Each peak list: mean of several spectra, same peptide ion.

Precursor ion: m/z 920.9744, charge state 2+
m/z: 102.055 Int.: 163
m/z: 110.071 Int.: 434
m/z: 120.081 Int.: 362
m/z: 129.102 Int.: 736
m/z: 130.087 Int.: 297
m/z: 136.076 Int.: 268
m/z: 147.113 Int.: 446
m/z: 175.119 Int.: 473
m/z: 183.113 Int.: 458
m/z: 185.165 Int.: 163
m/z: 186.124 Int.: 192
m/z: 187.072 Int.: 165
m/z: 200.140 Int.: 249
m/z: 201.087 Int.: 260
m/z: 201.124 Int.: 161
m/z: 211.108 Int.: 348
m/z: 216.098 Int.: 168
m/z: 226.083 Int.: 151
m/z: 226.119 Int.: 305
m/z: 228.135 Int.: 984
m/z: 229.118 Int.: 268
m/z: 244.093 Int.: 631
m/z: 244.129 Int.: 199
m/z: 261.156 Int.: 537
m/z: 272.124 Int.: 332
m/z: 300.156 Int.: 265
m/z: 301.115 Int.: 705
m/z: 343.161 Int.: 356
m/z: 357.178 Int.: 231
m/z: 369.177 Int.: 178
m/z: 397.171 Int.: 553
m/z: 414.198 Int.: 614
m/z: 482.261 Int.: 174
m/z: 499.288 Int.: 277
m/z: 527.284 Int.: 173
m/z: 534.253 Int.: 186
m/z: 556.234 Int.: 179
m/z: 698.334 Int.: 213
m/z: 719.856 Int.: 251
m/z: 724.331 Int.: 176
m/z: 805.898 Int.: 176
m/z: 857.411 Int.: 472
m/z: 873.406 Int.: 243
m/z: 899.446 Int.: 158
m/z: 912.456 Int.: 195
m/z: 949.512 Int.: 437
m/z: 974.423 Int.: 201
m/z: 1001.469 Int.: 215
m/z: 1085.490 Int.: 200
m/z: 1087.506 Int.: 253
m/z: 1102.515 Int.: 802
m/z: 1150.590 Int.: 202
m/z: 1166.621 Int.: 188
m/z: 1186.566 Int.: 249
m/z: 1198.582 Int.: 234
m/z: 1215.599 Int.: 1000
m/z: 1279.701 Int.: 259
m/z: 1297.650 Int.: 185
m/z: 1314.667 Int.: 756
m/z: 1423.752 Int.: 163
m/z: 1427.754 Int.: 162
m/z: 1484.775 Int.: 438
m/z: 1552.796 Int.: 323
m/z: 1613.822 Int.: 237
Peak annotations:
y1	147.113
y2	261.156
y5	556.234
y8	873.406
y9	1001.469
y10	1102.515
y11	1215.599
y12	1314.667
y13	1427.754
y14	1484.775
y15	1613.822
b2	228.135
b3	357.178
b4	414.198
b5	527.284
y1-H2O	129.102
y1-NH3	130.087
y2-NH3	244.129
y10-NH3	1085.490
y11-NH3	1198.582
y12-NH3	1297.650
b2-NH3	211.108
b4-NH3	397.171
a2	200.140
a5	499.288
parent-NH3^2	912.456
int. EG	187.072
int. NE-CO	216.098
int. NE-H2O	226.083
int. NE	244.093
int. EGL	300.156
int. NEG	301.115
imm E	102.055
imm F	120.081
Call: LNEGLVITQGFIGSENK, carrying a sodium ion in place of a proton (+21.982 Da) at an undetermined site (99%)
Source protein: Lysine-sensitive aspartokinase 3 (lysC, P08660); Location: 174-190; Taxon: Escherichia coli

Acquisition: This one is from Escherichia coli. The experiment used HCD for fragmentation.